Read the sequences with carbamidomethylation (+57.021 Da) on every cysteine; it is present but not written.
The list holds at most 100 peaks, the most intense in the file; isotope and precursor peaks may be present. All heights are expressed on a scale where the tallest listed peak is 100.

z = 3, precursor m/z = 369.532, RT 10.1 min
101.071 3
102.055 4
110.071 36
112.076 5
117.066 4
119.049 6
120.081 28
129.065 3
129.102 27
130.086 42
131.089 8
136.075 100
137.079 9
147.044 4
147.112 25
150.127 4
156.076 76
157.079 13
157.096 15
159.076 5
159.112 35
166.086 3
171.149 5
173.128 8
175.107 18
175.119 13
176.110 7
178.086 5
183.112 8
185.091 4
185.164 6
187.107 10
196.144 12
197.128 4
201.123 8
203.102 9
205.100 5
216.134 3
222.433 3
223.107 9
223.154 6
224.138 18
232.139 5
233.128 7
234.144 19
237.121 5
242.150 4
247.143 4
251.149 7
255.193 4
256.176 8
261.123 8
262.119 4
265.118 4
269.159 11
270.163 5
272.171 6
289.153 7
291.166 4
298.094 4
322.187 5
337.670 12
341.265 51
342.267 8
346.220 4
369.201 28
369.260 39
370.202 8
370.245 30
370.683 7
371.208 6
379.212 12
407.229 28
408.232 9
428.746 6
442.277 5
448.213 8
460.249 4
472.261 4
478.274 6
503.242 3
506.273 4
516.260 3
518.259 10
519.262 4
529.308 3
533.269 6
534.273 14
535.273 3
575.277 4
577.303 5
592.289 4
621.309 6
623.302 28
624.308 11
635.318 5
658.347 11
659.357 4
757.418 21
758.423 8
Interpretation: YSVVERPEK (secure)
Chemical formula: C49H79N13O16
Intensity explained: 26%
Bonds covered: 7 of 8
Observed mass: 1105.574 Da
Residues the ladder does not order: P7-E8
Peak annotations: Imm-E (102.055), y1-H2O (129.102), y1-NH3 (130.086), y1-NH3 13C (131.089), Imm-Y (136.075), Imm-Y 13C (137.079), y1 (147.112), y3++ (187.107), a2 (223.107), y6++ (379.212), y7++ (428.746), y8++ (472.261), y4 (529.308), y5 (658.347), y6 (757.418), y6 13C (758.423)

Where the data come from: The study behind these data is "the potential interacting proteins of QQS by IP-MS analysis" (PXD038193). Species: Arabidopsis thaliana. Digestion: trypsin. Instrument: LTQ (fragmentation by HCD).